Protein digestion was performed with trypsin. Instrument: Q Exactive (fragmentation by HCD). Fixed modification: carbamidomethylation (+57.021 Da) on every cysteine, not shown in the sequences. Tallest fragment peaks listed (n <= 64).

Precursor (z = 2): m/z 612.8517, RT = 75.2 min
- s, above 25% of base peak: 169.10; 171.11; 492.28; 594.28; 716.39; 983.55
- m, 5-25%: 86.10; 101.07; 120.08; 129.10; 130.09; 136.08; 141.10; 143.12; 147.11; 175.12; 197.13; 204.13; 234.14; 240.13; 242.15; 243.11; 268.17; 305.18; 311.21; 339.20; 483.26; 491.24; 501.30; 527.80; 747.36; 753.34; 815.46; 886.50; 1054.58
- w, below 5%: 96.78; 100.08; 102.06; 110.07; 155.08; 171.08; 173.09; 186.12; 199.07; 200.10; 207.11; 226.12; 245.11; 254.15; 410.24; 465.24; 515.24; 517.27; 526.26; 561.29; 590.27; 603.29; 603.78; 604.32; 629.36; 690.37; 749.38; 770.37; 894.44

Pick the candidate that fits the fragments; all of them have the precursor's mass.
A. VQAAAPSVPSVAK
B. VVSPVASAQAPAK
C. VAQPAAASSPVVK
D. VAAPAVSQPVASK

Candidate D. b and y ions matched: 2 for A, 1 for B, 4 for C and 16 for D.

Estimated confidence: 99%
Peak identities: 147.11 -> y1, 234.14 -> y2, 305.18 -> y3, 501.30 -> y5, 629.36 -> y6, 716.39 -> y7, 815.46 -> y8, 886.50 -> y9, 983.55 -> y10, 492.28 -> y10²⁺, 1054.58 -> y11, 527.80 -> y11²⁺, 171.11 -> b2, 242.15 -> b3, 339.20 -> b4, 410.24 -> b5, 129.10 -> y1-H2O, 130.09 -> y1-NH3, 143.12 -> a2, 311.21 -> a4, 141.10 -> internal-AP-CO, 169.10 -> internal-AP, 197.13 -> internal-PV, 226.12 -> internal-QP, 240.13 -> internal-AAP, 268.17 -> internal-PAV, 101.07 -> imm Q